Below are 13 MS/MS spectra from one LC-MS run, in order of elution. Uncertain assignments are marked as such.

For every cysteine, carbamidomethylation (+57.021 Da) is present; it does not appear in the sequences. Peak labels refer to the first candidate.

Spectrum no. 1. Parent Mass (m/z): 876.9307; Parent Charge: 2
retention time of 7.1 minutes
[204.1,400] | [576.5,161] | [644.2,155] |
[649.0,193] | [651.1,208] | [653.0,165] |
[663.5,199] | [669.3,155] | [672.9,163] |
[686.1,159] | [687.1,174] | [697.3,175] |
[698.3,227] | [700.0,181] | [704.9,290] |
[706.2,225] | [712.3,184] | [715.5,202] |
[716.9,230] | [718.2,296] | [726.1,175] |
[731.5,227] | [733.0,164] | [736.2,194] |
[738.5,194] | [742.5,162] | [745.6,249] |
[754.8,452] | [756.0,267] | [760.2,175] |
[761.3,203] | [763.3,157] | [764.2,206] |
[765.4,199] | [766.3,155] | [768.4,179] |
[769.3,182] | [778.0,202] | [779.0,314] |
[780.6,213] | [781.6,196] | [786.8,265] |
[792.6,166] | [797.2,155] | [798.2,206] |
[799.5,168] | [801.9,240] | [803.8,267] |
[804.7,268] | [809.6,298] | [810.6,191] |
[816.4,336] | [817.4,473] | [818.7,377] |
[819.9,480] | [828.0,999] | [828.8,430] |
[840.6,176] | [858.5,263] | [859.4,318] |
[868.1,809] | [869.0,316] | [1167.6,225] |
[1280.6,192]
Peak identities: [(576.5, "y4"), (1167.6, "y9"), (1280.6, "y10"), (704.9, "y11(2+)"), (819.9, "y13(2+)"), (816.4, "y6-17"), (868.1, "precursor-18(2+)")]
Leading candidate: NTEKLNYGKEHQ(+0.98)YK
How sure: low

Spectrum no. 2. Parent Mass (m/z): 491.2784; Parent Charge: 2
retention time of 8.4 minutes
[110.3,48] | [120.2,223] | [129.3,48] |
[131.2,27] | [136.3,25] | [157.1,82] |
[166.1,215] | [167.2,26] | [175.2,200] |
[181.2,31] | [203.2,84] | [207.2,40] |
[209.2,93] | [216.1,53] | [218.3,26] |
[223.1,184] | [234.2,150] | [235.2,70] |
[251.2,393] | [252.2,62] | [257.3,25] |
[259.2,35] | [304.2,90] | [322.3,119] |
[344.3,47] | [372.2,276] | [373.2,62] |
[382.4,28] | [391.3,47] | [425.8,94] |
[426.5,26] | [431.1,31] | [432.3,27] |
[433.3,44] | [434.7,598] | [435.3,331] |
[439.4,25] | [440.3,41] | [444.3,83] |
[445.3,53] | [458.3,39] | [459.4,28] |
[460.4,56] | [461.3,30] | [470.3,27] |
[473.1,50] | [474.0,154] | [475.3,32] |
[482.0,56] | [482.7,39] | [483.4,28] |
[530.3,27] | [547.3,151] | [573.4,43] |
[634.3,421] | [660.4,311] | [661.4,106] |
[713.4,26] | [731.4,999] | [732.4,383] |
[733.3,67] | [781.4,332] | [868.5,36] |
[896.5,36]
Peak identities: [(175.2, "y1"), (444.3, "y4"), (573.4, "y5"), (660.4, "y6"), (731.4, "y7"), (868.5, "y8"), (434.7, "y8(2+)"), (251.2, "b2"), (322.3, "b3"), (157.1, "y1-18"), (257.3, "y2-17"), (713.4, "y7-18"), (425.8, "y8-18(2+)"), (234.2, "b2-17"), (304.2, "b3-18"), (391.3, "b4-18"), (223.1, "a2"), (110.3, "immonium H"), (661.4, "y6 iso1"), (732.4, "y7 iso1")]
Leading candidate: IHASQ(+0.98)AVVR
How sure: high
Calculated mass: 980.5403 Da | Bonds covered: 6 of 8 | Species: Homo sapiens

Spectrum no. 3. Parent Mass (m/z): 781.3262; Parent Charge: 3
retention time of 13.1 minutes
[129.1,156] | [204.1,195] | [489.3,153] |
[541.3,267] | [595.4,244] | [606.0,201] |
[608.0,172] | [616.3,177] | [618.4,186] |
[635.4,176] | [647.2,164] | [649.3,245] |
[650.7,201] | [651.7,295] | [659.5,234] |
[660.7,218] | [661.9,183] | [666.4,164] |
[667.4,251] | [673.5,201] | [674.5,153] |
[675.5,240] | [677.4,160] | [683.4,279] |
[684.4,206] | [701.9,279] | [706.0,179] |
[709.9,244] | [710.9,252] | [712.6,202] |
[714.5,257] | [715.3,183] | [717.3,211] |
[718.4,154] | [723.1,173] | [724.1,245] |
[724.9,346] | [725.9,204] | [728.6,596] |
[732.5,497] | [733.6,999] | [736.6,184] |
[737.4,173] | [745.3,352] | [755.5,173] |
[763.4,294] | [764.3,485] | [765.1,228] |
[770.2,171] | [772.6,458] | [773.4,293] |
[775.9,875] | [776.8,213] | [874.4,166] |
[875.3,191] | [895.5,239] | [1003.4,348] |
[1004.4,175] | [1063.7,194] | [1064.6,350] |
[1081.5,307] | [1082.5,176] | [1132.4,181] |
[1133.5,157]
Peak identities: [(489.3, "y4"), (618.4, "y5"), (895.5, "y7"), (1081.5, "y9"), (541.3, "y9(2+)"), (606.0, "y10(2+)"), (709.9, "y17(3+)"), (616.3, "b5"), (745.3, "b6"), (874.4, "b7"), (1003.4, "b8"), (1132.4, "b9"), (763.4, "y6-18"), (772.6, "b13-18(2+)"), (1004.4, "b8 iso1"), (1082.5, "y9 iso1"), (1133.5, "b9 iso1")]
Leading candidate: SQREDEEEEEGENYQ(+0.98)KGER
How sure: fairly high
Alternatives: SQREDEEEEEGEN(+0.98)YQKGER (very low)
Calculated mass: 2340.9578 Da | Bonds covered: 10 of 18 | Species: Homo sapiens

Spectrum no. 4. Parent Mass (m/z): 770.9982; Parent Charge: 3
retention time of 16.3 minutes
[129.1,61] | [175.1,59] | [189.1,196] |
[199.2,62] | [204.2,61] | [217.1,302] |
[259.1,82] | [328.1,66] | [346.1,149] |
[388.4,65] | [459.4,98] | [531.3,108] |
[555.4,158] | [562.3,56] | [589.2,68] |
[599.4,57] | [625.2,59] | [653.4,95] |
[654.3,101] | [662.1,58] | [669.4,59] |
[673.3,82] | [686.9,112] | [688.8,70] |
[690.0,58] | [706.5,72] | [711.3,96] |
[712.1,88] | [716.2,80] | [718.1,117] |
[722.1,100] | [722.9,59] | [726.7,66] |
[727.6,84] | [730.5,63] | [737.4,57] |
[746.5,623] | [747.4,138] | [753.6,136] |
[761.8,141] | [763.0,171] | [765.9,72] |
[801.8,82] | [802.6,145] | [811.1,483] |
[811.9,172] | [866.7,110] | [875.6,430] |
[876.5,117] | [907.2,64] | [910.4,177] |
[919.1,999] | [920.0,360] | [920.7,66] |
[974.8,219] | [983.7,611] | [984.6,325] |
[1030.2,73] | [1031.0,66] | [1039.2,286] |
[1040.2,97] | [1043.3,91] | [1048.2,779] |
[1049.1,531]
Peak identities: [(175.1, "y1"), (459.4, "y3"), (673.3, "y5"), (531.3, "y9(2+)"), (653.4, "y11(2+)"), (718.1, "y12(2+)"), (746.5, "y13(2+)"), (811.1, "y14(2+)"), (875.6, "y15(2+)"), (919.1, "y16(2+)"), (983.7, "y17(2+)"), (1048.2, "y18(2+)"), (217.1, "b2"), (346.1, "b3"), (562.3, "b5"), (737.4, "y13-18(2+)"), (199.2, "b2-18"), (328.1, "b3-18"), (189.1, "a2"), (802.6, "y6 or y14-17(2+)")]
Leading candidate: SQ(+0.98)EESEEGEEDATSEVDKRR
How sure: high
Calculated mass: 2309.9731 Da | Bonds covered: 12 of 19 | Species: Homo sapiens

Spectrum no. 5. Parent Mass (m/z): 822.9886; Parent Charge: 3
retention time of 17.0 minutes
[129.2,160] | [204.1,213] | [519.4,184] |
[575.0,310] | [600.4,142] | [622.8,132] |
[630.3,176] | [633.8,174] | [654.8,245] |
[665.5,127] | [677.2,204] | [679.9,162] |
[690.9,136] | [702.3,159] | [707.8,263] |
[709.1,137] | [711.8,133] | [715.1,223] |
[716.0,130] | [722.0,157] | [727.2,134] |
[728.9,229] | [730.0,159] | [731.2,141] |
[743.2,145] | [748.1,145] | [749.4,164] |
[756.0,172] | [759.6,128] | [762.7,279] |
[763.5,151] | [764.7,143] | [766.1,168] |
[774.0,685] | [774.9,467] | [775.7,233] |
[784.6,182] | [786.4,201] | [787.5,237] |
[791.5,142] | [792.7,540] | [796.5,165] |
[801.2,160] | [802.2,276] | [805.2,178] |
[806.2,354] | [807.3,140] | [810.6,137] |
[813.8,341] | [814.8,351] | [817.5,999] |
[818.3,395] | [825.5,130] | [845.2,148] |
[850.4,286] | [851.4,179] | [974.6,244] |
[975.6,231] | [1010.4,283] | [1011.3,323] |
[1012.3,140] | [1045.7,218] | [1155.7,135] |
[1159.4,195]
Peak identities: none
Leading candidate: not identified

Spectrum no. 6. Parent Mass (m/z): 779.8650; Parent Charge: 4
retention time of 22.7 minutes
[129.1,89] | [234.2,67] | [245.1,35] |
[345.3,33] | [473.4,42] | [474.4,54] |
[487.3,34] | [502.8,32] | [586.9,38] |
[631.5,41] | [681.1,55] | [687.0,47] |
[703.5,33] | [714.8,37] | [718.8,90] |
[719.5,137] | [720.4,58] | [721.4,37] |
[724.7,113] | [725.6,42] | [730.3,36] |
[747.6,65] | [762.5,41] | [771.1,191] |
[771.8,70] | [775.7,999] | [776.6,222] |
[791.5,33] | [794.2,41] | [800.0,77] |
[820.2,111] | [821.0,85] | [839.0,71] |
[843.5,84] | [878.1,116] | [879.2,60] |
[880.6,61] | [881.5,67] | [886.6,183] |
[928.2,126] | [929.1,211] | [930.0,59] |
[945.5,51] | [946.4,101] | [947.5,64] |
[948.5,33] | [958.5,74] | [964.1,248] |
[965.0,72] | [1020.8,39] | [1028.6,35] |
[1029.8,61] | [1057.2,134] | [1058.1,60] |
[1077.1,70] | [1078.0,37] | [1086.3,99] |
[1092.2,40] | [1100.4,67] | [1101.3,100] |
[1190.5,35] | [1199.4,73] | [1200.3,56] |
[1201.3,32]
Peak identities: [(234.2, "y2"), (719.5, "y6"), (945.5, "y8"), (878.1, "y16(2+)"), (964.1, "y18(2+)"), (1028.6, "y19(2+)"), (1057.2, "y20(2+)"), (843.5, "y24(3+)"), (886.6, "y25(3+)"), (245.1, "b2"), (502.8, "b9(2+)"), (1190.5, "b11"), (631.5, "b12(2+)"), (881.5, "b17(2+)"), (1086.3, "b21(2+)"), (724.7, "b21(3+)"), (129.1, "y1-18"), (820.2, "y15(2+) or y23(3+)"), (928.2, "y17(2+) or y8-17"), (775.7, "precursor-18(4+)"), (720.4, "y6 iso1")]
Leading candidate: EDSKEAEKSGEATDGARPQ(+0.98)ALPEPMQESK
How sure: medium
Alternatives: EDSKEAEKSGEATDGARPQALPEPMQ(+0.98)ESK (very low)
Species: Homo sapiens

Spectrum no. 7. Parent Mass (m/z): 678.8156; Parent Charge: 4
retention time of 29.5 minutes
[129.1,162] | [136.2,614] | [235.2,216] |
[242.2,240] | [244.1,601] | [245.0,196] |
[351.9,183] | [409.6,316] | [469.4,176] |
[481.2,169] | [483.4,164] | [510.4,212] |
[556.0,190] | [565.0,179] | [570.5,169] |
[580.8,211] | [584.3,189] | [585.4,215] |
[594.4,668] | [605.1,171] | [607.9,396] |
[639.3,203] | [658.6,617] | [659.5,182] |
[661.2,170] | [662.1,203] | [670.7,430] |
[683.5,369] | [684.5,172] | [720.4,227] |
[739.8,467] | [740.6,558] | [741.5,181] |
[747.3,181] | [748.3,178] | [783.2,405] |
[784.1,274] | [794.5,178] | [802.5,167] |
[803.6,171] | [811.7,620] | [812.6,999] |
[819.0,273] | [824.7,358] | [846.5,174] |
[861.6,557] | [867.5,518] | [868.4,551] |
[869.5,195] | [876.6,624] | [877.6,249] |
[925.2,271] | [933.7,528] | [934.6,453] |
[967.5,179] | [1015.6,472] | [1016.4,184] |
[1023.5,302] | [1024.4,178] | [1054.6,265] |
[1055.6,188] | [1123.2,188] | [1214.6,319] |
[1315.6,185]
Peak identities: [(244.1, "y2"), (510.4, "y4"), (639.3, "y5"), (740.6, "y6"), (868.4, "y7"), (967.5, "y8"), (1054.6, "y9"), (1214.6, "y10"), (607.9, "y10(2+)"), (1315.6, "y11"), (658.6, "y11(2+)"), (739.8, "y12(2+)"), (783.2, "y13(2+)"), (811.7, "y14(2+)"), (876.6, "y15(2+)"), (933.7, "y16(2+)"), (1015.6, "y17(2+)"), (824.7, "y21(3+)"), (242.2, "b2"), (469.4, "b4"), (235.2, "b4(2+)"), (584.3, "b5"), (683.5, "b6"), (846.5, "b7"), (481.2, "b8(2+)"), (129.1, "y1-18"), (867.5, "y22(3+) or y15-18(2+)"), (136.2, "immonium Y"), (684.5, "b6 iso1"), (741.5, "y6 iso1"), (869.5, "y7 iso1"), (1055.6, "y9 iso1")]
Leading candidate: IQKVDVYDEGSYTCSVQTQ(+0.98)HEPK
How sure: fairly high
Calculated mass: 2711.2385 Da | Bonds covered: 18 of 22 | Species: Homo sapiens

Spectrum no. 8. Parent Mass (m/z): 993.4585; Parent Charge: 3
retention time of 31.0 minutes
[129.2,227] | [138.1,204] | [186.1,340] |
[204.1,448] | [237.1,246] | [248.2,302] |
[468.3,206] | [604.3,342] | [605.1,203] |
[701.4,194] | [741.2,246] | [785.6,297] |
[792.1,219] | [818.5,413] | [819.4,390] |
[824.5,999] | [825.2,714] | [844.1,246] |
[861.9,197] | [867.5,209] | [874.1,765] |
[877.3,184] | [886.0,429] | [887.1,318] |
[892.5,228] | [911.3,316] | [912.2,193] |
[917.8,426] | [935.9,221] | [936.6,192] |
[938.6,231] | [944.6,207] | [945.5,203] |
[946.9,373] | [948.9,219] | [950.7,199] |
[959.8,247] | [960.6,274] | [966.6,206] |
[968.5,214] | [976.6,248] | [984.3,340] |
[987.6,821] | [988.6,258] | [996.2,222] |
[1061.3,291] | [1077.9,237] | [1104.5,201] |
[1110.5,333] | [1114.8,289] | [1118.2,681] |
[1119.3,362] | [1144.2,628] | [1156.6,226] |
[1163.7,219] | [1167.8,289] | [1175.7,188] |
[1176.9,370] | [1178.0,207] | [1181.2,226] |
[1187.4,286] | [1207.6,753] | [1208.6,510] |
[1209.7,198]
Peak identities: [(248.2, "y2"), (966.6, "y8"), (1110.5, "y10"), (1207.6, "y11"), (604.3, "y11(2+)"), (948.9, "y17(2+)"), (874.1, "y23(3+)"), (917.8, "y24(3+)"), (741.2, "b6"), (968.5, "b8"), (886.0, "b15(2+)"), (944.6, "b25(3+)"), (468.3, "a4"), (1208.6, "y11 iso1")]
Leading candidate: LNMHMNVQNGKWDSDPSGTKTCIDTK at M+1
How sure: medium
Alternatives: LNMHMNVQN(+0.98)GKWDSDPSGTKTCIDTK (very low)

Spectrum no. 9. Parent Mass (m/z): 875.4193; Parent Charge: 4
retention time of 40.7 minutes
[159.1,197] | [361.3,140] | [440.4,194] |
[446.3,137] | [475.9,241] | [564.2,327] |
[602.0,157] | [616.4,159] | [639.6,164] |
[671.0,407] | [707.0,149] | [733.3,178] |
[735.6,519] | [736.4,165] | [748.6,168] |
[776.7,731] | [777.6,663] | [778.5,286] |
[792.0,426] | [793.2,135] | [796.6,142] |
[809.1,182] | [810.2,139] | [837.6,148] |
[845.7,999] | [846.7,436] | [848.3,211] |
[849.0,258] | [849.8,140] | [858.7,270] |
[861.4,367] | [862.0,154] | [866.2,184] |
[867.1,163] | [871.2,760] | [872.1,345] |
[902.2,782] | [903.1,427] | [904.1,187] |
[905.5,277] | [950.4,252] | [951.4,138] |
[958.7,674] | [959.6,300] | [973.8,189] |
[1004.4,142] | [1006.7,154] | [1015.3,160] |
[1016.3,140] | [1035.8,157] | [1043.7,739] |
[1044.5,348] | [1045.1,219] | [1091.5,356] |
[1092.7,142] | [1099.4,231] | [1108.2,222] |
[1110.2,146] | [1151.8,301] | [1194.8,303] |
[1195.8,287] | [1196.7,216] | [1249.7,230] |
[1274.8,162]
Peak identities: [(748.6, "y13(2+)"), (845.7, "y15(2+)"), (564.2, "y15(3+)"), (902.2, "y16(2+)"), (958.7, "y17(2+)"), (639.6, "y17(3+)"), (1015.3, "y18(2+)"), (1043.7, "y19(2+)"), (1194.8, "y22(2+)"), (1274.8, "y23(2+)"), (440.4, "b7(2+)"), (950.4, "b8"), (475.9, "b8(2+)"), (707.0, "b12(2+)"), (735.6, "b13(2+)"), (792.0, "b14(2+)"), (848.3, "b15(2+)"), (973.8, "b17(2+)"), (733.3, "b6-17"), (861.4, "b7-18"), (951.4, "b8 iso1")]
Leading candidate: RHQEAQEACSSQGLILHGSGMLLPCGSDRFR at M+1
How sure: medium
Alternatives: RHQEAQEACSSQ(+0.98)GLILHGSGMLLPCGSDRFR (very low)
Species: Homo sapiens

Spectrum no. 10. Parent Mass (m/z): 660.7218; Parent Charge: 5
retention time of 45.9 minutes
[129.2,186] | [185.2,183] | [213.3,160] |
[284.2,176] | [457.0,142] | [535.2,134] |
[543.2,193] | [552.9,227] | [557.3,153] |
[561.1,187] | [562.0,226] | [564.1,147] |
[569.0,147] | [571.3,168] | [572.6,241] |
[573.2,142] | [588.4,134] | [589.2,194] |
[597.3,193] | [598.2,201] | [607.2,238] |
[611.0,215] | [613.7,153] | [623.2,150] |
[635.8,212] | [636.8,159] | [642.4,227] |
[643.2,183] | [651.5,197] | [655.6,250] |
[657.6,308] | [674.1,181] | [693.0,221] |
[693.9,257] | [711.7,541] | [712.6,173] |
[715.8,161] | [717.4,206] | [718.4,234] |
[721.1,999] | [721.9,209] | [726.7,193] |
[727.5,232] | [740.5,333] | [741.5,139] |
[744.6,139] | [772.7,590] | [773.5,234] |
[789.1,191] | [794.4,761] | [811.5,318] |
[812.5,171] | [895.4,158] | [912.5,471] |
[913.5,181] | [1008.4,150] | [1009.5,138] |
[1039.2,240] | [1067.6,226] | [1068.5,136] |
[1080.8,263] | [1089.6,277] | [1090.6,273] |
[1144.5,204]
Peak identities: [(284.2, "y2"), (740.5, "y6"), (811.5, "y7"), (912.5, "y8"), (457.0, "y8(2+)"), (562.0, "y10(2+)"), (1144.5, "b10"), (598.2, "b16(3+)"), (1039.2, "b19(2+)"), (1089.6, "b20(2+)"), (129.2, "y1-18"), (794.4, "y7-17"), (741.5, "y6 iso1"), (812.5, "y7 iso1"), (913.5, "y8 iso1")]
Leading candidate: SGLDHKFQ(+0.98)DDPDGLHQLDGTPLTAEDIVHK
How sure: low
Alternatives: SGLDHKFQDDPDGLHQ(+0.98)LDGTPLTAEDIVHK (very low)

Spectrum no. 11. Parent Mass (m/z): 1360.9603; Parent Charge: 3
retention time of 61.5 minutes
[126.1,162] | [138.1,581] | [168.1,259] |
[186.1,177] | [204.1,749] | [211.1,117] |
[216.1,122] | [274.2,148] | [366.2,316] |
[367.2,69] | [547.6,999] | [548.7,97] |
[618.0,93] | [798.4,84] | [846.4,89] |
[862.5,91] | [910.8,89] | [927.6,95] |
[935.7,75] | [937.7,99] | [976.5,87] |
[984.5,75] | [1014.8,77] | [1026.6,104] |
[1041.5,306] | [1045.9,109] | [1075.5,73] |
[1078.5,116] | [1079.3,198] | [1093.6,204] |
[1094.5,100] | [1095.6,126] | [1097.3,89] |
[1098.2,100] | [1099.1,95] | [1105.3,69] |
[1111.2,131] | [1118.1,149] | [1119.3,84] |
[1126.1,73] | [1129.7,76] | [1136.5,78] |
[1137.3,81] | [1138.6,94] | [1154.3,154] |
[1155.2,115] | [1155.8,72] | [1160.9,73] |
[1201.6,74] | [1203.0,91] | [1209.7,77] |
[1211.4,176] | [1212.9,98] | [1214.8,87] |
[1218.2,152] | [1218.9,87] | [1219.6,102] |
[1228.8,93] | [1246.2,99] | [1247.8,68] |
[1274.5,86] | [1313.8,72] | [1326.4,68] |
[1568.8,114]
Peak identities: [(168.1, "y2(2+)"), (1093.6, "y8"), (547.6, "y8(2+)"), (862.5, "y13(2+)"), (976.5, "y15(2+)"), (1097.3, "y17(2+)"), (1154.3, "y18(2+)"), (1218.2, "y19(2+)"), (1326.4, "y21(2+)"), (1045.9, "y26(3+)"), (1246.2, "y32(3+)"), (216.1, "b2"), (618.0, "b6"), (366.2, "b7(2+)"), (846.4, "b8"), (1075.5, "y8-18"), (984.5, "b10-18"), (1094.5, "y8 iso1")]
Leading candidate: SQETGDLDVGGLQETDKIIEVEEEQEDPYLNDRCR at M+1
How sure: fairly high
Calculated mass: 4078.8549 Da | Bonds covered: 14 of 34 | Species: Homo sapiens

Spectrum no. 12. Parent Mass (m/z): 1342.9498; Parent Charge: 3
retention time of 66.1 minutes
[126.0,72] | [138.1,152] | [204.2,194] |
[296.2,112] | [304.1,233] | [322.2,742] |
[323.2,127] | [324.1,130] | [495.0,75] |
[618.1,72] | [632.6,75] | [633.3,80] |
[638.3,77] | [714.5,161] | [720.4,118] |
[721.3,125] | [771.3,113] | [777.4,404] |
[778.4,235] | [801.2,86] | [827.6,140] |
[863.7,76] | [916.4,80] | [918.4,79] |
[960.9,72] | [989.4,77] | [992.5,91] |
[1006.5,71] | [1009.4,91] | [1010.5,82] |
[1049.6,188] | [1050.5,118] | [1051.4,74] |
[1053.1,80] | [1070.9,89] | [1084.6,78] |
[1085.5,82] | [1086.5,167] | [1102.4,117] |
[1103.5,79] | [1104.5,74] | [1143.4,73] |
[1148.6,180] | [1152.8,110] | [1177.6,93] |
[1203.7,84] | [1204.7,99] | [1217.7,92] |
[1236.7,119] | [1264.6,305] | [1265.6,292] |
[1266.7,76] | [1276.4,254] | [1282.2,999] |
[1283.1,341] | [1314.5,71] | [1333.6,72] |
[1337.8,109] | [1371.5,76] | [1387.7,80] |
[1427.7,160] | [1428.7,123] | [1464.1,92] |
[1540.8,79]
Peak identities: [(720.4, "y6"), (777.4, "y7"), (992.5, "y9"), (1049.6, "y10"), (1177.6, "y11"), (1264.6, "y12"), (1427.7, "y13"), (714.5, "y13(2+)"), (1540.8, "y14"), (771.3, "y14(2+)"), (827.6, "y15(2+)"), (916.4, "b8"), (1102.4, "b10"), (1387.7, "b13"), (1070.9, "b19(2+)"), (1084.6, "b10-18"), (304.1, "b3-18 or y2-18"), (322.2, "y2 or b3"), (778.4, "y7 iso1"), (1050.5, "y10 iso1"), (1103.5, "b10 iso1"), (1265.6, "y12 iso1"), (1428.7, "y13 iso1")]
Leading candidate: SPHWGSTYSVSVVETDYDQ(+0.98)YALLYSQGSKGPGEDFR
How sure: low
Alternatives: SPHWGSTYSVSVVETDYDQYALLYSQGSKGPGEDFR at M+1 (very low)

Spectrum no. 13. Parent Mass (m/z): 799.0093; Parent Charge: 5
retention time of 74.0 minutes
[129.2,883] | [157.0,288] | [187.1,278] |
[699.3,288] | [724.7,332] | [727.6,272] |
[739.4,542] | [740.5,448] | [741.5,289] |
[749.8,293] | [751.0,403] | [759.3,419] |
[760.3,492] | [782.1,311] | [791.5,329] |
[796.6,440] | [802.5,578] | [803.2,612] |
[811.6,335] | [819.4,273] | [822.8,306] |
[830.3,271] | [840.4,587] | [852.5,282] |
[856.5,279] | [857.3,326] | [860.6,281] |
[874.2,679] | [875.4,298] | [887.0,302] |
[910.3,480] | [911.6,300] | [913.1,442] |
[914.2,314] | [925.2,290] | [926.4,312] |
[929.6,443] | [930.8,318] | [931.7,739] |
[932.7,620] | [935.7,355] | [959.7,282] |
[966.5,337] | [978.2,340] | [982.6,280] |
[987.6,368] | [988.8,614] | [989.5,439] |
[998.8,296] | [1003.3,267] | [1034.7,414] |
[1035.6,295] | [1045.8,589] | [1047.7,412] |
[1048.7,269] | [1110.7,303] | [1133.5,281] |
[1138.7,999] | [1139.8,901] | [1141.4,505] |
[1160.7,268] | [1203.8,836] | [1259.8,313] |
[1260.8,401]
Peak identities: [(739.4, "y6"), (852.5, "y7"), (989.5, "y8"), (782.1, "y13(2+)"), (1045.8, "y18(2+)"), (1138.7, "y20(2+)"), (802.5, "y21(3+)"), (840.4, "y22(3+)"), (874.2, "y23(3+)"), (911.6, "y24(3+)"), (982.6, "y26(3+)"), (157.0, "b2"), (1160.7, "b11"), (887.0, "b17(2+)"), (129.2, "a2"), (1259.8, "y22(2+) or b12")]
Leading candidate: GVQ(+0.98)IQAHPSQLVLTLEGEDLGELDKAMQHISYLNSR
How sure: very low
Alternatives: GVQIQAHPSQ(+0.98)LVLTLEGEDLGELDKAMQHISYLNSR (very low); GVQIQ(+0.98)AHPSQLVLTLEGEDLGELDKAMQHISYLNSR (very low)
Species: Homo sapiens

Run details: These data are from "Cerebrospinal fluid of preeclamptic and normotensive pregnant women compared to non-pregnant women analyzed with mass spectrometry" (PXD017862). This one is from Homo sapiens. Sample conditions: material: cerebrospinal fluid. Peptides were produced with trypsin as the protease. Fragment spectra were generated by HCD and measured on Orbitrap Fusion Lumos. MS2 resolution: low (0.5 m/z tolerance).